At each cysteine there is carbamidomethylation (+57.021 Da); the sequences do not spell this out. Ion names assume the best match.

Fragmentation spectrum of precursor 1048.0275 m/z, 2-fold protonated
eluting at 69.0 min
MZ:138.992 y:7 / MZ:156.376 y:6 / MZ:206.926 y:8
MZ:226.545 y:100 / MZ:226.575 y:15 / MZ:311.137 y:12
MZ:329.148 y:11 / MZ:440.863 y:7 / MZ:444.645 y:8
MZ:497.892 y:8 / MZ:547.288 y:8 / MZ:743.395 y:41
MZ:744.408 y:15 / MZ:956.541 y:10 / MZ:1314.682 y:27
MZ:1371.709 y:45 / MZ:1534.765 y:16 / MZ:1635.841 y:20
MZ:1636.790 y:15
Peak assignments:
y5	547.288
y7 +PV	743.395
y12	1314.682
y13 +G	1371.709
y14 +Y	1534.765
y15 +T	1635.841
b4-H2O	329.148
Putative peptide: SGTTITYGPFNNVPVTAEAR
Match confidence: strong
Also possible: -
Calculated mass: 2094.0382 Da; Backbone bonds with an ion: 6 of 19; Precursor neutral mass: 2094.040 Da

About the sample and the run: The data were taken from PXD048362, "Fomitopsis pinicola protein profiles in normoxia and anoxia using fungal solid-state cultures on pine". Taxonomy: Fomitopsis pinicola. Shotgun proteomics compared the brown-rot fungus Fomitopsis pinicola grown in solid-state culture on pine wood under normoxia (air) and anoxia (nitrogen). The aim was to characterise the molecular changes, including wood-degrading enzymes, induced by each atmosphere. The protease used was trypsin. Mass spectrometer: Orbitrap Exploris 480.